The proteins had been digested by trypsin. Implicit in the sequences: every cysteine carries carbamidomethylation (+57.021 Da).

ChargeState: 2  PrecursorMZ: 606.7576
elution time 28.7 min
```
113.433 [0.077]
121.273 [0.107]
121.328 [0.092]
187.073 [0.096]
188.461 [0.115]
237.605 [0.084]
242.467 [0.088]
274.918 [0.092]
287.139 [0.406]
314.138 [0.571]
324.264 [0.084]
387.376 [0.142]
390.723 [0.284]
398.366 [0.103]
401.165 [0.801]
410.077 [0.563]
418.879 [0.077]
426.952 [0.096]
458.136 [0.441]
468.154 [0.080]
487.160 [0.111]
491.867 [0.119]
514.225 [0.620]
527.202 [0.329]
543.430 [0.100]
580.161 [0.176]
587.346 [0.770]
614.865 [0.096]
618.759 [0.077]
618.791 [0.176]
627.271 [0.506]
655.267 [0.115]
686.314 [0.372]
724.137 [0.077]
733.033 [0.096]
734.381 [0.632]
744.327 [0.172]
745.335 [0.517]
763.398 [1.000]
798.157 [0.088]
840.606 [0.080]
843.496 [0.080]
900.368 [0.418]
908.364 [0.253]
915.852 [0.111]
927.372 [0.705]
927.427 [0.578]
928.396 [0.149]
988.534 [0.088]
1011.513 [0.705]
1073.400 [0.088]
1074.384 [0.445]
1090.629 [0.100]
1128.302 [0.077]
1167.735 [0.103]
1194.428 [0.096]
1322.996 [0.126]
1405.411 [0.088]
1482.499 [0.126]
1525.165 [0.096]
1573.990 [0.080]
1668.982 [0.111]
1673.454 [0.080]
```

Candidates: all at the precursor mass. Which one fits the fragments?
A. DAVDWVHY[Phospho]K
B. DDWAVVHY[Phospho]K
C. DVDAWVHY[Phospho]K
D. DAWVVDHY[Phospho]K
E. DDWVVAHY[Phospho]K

Final answer: A, DAVDWVHY[Phospho]K. Ion types: b and y; matched: 5 for A, 2 for B, 3 for C, 3 for D and 2 for E.

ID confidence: probable, 90%
Matched peaks: b4+ = 401.165; y6+ = 927.372; b6+ = 686.314; y3+ = 527.202; b2+ = 187.073